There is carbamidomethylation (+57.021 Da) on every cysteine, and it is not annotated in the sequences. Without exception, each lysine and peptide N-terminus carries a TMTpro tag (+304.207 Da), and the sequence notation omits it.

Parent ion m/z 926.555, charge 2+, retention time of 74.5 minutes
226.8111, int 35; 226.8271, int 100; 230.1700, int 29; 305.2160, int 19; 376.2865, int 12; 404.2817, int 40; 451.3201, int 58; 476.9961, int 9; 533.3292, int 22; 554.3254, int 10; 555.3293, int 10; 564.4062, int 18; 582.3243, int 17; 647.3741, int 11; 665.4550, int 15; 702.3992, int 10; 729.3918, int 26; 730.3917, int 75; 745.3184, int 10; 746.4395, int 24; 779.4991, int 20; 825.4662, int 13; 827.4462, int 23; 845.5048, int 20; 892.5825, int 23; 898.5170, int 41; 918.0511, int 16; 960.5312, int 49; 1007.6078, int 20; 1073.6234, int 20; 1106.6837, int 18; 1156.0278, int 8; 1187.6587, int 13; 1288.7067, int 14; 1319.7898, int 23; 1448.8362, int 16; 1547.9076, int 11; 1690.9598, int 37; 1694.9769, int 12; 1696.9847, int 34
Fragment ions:
mz,ion
451.3201,y1
564.4062,y2
665.4550,y3
779.4991,y4
892.5825,y5
1007.6078,y6
1106.6837,y7
1319.7898,y10
1448.8362,y11
404.2817,b1
533.3292,b2
647.3741,b4
746.4395,b5
845.5048,b6
960.5312,b7
1073.6234,b8
1187.6587,b9
1288.7067,b10
376.2865,a1
918.0511,prec-NH3 2+
305.2160,cleaved tag
Match: VEGGVVDLNTLK
Estimated confidence: 0.99
Chemical formula: C70[13C]14H144N16[15N]4O25 | Monoisotopic mass: 1851.0963 Da | Backbone bonds with an ion: 10 of 11 | Observed mass: 1851.095 Da | Residues whose order the peaks leave open: none

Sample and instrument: Enzymatic digestion was performed using trypsin. Which instrument? Orbitrap Fusion Lumos.